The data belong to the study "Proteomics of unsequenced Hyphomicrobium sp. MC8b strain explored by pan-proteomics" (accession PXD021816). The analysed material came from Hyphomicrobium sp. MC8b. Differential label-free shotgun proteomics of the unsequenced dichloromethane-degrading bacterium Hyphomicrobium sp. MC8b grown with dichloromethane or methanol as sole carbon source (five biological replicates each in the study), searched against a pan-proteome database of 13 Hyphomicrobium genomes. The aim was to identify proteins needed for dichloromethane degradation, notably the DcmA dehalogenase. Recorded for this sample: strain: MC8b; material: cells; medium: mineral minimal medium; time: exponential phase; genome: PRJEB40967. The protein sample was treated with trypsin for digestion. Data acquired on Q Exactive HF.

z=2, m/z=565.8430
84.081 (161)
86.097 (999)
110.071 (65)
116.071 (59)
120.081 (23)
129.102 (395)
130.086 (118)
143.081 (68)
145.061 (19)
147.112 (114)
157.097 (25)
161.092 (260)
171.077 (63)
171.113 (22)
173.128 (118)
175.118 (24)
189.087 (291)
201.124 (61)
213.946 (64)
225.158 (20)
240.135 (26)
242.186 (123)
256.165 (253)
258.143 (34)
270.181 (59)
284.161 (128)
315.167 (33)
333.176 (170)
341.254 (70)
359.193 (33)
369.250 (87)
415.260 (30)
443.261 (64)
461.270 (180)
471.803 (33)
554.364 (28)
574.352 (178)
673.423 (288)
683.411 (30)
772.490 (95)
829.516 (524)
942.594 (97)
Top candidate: TSIGVVLKGEK, almost certain, 99%
Precursor mass error: +0.7 ppm
Share of listed intensity explained: 92%
Cleavages seen: 8 of 10
Precursor neutral mass: 1129.671 Da
Stretches of unproven order: T1-S2, G9-E10
Fragment annotation: 84.081 (Imm-K-NH3), 86.097 (Imm-L/I), 129.102 (y1-H2O), 130.086 (y1-NH3), 147.112 (y1), 157.097 (int GV), 161.092 (a2), 171.077 (b2-H2O), 171.113 (int IG), 173.128 (int SI-CO), 189.087 (b2), 201.124 (int SI), 242.186 (int LK), 256.165 (int GVV), 258.143 (y2-H2O), 270.181 (int IGV), 284.161 (b3-H2O), 315.167 (y3-H2O), 333.176 (y3), 341.254 (int VLK), 359.193 (b4), 369.250 (int IGVV), 415.260 (y8^2), 443.261 (y4-H2O), 461.270 (y4), 471.803 (y9^2), 574.352 (y5), 673.423 (y6), 772.490 (y7), 829.516 (y8), 942.594 (y9)